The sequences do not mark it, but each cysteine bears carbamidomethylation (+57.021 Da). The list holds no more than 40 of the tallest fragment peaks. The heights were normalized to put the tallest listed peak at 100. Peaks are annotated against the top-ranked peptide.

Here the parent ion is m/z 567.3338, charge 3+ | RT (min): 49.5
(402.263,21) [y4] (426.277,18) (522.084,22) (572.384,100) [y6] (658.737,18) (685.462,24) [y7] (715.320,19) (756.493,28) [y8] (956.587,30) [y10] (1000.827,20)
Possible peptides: {"GGIGFQAIAEALGLAAIK": "highly likely"}
Mods: none
Theoretical neutral mass: 1698.9669 Da
Error: +7.5 ppm
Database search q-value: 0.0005
Precursor neutral mass: 1698.980 Da
Order not fixed by the main ion series: G1-I8, A9-E10, G13-L14, A15-K18

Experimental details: organism=Arabidopsis thaliana. Experimental condition: strain: Col-0; time: 2.5 weeks growth; medium: soil, 16 hour photoperiod. Proteolytic enzyme: trypsin. Which instrument? Q Exactive.